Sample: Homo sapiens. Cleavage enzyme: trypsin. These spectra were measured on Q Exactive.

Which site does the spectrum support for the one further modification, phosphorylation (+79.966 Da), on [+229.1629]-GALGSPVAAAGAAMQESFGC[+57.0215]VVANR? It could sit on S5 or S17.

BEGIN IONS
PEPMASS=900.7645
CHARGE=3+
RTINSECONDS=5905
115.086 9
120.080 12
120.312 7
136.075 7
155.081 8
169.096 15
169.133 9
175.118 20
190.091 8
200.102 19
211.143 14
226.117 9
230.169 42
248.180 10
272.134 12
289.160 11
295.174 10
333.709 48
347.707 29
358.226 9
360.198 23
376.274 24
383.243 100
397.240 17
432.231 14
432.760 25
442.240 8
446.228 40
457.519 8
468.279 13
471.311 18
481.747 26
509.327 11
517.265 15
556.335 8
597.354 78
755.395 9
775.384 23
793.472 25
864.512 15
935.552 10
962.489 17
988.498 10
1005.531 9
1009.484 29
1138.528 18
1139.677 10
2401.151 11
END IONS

S5, not S17, is consistent with b(8)+ at 962.489, y(9)+ at 1009.484 and y(10)+ at 1138.528. S5 bears the modification, and the peptide is [+229.1629]-GALGS[+79.9663]PVAAAGAAMQESFGC[+57.0215]VVANR.

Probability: 99%
Fragment annotation: 120.080 imm F; 175.118 y(1)+; 200.102 internal-AAG; 230.169 whole tag; 272.134 y(2)-NH3+; 289.160 y(2)+; 358.226 b(2)+; 360.198 y(3)+; 442.240 y(4)-NH3+; 471.311 b(3)+; 597.354 b(5)-H3PO4+; 775.384 y(7)+; 793.472 b(7)-H3PO4+; 864.512 b(8)-H3PO4+; 935.552 b(9)-H3PO4+; 962.489 b(8)+; 1009.484 y(9)+; 1138.528 y(10)+